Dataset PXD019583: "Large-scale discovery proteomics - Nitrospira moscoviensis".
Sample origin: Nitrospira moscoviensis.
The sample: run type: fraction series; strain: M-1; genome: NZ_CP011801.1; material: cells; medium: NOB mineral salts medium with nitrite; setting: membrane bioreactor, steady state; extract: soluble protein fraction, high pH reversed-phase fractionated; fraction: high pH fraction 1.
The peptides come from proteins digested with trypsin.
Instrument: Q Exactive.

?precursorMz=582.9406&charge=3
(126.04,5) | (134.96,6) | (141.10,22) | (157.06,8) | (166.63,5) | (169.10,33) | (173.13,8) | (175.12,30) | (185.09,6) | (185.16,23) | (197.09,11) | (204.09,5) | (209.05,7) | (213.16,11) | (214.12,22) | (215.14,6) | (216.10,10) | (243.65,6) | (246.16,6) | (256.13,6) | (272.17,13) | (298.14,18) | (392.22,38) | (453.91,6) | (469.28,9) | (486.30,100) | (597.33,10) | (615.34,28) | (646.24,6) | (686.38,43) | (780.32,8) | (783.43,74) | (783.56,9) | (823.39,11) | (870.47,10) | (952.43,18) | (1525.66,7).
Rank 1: VNTGTDSDSSPAEPTLR [highly likely, 90%]
Mods: none
Mass error: -3.9 ppm
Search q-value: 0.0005
Species: Nitrospira moscoviensis
Observed mass: 1745.800 Da
Residues the ladder does not order: V1-N2, T3-S10, P14-L16
Assigned peaks: 175.12 [y1 +R]; 486.30 [y4 +PTL]; 243.65 [y4^2]; 615.34 [y5 +E]; 686.38 [y6 +A]; 783.43 [y7 +P]; 392.22 [y7^2]; 214.12 [b2 +VN]; 469.28 [y4-NH3]; 597.33 [y5-H2O]; 197.09 [b2-NH3]; 298.14 [b3-NH3]; 141.10 [int(PA-CO)]; 169.10 [int(PA)]; 185.09 [int(SP)]; 215.14 [int(TL)]; 216.10 [int(NT)]; 256.13 [int(SPA)]